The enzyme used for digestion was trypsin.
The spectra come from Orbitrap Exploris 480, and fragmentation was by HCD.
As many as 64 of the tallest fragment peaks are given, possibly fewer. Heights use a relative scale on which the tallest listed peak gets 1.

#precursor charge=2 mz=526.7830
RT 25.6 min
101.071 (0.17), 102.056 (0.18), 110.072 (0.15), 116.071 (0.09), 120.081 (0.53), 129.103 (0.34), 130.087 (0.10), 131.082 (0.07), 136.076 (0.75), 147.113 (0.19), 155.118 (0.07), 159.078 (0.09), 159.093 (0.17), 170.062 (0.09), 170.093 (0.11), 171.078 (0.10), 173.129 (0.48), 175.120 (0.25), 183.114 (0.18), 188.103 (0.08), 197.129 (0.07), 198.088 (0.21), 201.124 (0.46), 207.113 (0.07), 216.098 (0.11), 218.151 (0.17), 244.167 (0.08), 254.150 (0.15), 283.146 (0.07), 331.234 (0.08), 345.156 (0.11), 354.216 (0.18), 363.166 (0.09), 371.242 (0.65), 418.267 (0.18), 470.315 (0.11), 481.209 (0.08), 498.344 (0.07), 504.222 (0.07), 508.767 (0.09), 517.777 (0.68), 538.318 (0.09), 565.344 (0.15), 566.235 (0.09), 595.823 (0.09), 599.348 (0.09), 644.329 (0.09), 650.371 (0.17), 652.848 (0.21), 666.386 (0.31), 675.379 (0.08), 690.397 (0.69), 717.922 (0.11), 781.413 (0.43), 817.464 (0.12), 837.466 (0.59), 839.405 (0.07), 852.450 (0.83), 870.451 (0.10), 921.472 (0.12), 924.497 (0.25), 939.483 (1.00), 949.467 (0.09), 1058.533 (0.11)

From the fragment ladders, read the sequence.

Taking the precursor at m/z 526.7830 with its charge of 2+, we get a neutral mass of 1051.551 Da.

y ions in order from the C-terminus, measured from water plus a proton (19.018):
y1 147.113: +128.095 = K
y2 218.151: +71.038 = A
y3 331.234: +113.083 = L/I
y4 418.267: +87.033 = S
y6 666.386: +248.119 = possibly F + T (order not shown)
y7 781.413: +115.027 = D
y8 852.450: +71.037 = A
y9 939.483: +87.033 = S
From the last y ion up to MH+: 113.08 = L/I

Putting the steps together: LSAD[248.119 Da]SLAK. This is not a full sequence. Mass does not tell L from I, so L stands for either.

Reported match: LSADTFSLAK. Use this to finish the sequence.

Gap 248.119 -> TF (248.116)
The peptide's calculated mass is 1051.555 Da.

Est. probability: 90%
Ion assignments: F immonium = 120.081, y1-18 = 129.103, y1-17 = 130.087, internal-SA-28 = 131.082, y1 = 147.113, internal-SA = 159.078, a2 = 173.129, b2-18 = 183.114, b2 = 201.124, y2 = 218.151, a3 = 244.167, b3-18 = 254.150, y3 = 331.234, y4 = 418.267, precursor-18^2+ = 517.777, y6 = 666.386, y7 = 781.413, y8 = 852.450, y9-18 = 921.472, y9 = 939.483